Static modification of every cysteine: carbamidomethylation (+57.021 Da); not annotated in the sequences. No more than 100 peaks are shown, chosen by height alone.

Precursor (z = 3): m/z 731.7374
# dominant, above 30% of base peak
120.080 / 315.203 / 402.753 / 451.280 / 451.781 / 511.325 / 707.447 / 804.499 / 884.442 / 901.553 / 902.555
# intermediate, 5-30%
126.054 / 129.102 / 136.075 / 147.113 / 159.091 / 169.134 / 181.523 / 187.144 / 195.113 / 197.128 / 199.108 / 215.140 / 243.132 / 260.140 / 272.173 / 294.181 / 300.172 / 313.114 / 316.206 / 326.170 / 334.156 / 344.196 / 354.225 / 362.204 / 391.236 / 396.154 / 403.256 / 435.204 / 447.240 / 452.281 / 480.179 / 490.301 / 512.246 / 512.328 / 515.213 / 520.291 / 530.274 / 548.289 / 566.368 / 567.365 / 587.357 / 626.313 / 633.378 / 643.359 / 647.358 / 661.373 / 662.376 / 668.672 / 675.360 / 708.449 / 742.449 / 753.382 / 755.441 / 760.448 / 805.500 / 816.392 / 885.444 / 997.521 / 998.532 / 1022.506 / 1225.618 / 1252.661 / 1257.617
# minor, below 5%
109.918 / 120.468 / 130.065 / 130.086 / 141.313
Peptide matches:
- LTFWLVGGTDTTPPPVPVPAK: 99%
Explained intensity: 77%; Bond coverage: 10 of 20; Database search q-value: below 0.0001; Neutral mass: 2192.190 Da
Identified fragments: imm F (120.080), y1-H2O (129.102), y1-NH3 (130.086), y1 (147.113), imm W (159.091), a2 (187.144), PP internal (195.113), b2-H2O (197.128), TP internal (199.108), b2 (215.140), PPV internal (294.181), WL internal (300.172), y3 (315.203), y3 13C (316.206), FW internal (334.156), b3-H2O (344.196), y7++ (354.225), PPPV internal (391.236), y8++ (402.753), y8++ 13C (403.256), TFW internal (435.204), FWL internal (447.240), y9++ (451.280), y9++ 13C (451.781), y9++ 13C2 (452.281), PPVPV internal (490.301), y5 (511.325), y5 13C (512.328), a4 (520.291), b4-H2O (530.274), b4 (548.289), PPPVPV internal (587.357), a5 (633.378), b5-H2O (643.359), b5 (661.373), b5 13C (662.376), y7 (707.447), y7 13C (708.449), b6 (760.448), y8 (804.499), y8 13C (805.500), y9 (901.553), y9 13C (902.555)

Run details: organism=Toxoplasma gondii ME49. Sample details: strain: ME49; extract: in-gel tryptic digest. Enzyme used for proteolysis: trypsin. The measurements were made on Orbitrap Eclipse.